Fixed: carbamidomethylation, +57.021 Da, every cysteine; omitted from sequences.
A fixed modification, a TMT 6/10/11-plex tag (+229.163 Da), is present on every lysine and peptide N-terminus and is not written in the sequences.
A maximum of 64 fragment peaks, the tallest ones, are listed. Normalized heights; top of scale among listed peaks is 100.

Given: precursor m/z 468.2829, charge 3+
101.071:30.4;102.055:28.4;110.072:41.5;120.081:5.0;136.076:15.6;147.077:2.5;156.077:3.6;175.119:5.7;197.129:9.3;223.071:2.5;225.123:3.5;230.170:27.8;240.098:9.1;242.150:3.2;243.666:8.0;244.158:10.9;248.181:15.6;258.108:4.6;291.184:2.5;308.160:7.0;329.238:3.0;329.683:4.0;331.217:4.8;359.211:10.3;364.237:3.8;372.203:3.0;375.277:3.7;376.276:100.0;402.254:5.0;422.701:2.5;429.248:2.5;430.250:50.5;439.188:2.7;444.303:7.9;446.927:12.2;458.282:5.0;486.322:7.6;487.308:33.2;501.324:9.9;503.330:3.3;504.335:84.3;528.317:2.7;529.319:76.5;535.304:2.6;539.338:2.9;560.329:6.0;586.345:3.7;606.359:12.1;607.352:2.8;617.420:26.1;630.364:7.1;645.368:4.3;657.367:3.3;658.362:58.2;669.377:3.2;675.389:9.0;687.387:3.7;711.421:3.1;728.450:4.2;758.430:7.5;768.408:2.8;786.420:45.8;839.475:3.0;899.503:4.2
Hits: {"EAVEQLQK": "confident, 99%"}
Modifications: only the fixed ones
Chemical formula: C56[13C]8H109N13[15N]2O19
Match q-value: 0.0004
Species: Rattus norvegicus
Measured neutral mass: 1401.827 Da
Ions assigned:
101.071  immonium Q
102.055  immonium E
230.170  tag ion
240.098  int EQ-18
242.150  int QL
244.158  y2-17^2
258.108  int EQ
331.217  a1
359.211  b1
376.276  y1
402.254  a2
429.248  y5-17^2
430.250  b2
486.322  y2-18
487.308  y2-17
501.324  a3
504.335  y2
529.319  b3
617.420  y3
630.364  a4
658.362  b4
728.450  y4-17
758.430  a5
768.408  b5-18
786.420  b5
899.503  b6

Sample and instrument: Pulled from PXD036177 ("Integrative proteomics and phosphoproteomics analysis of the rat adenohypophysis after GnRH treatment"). The sample was obtained from Rattus norvegicus. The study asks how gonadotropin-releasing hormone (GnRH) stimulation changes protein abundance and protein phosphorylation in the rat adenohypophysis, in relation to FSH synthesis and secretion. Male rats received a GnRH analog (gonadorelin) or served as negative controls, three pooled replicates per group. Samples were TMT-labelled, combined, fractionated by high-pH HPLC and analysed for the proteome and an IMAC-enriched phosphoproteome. Recorded for this sample: material: adenohypophysis; multiplexed conditions: negative control and GnRH (gonadorelin) treated. Peptides were produced with trypsin as the protease. Fragmentation by HCD; spectra measured on Q Exactive HF.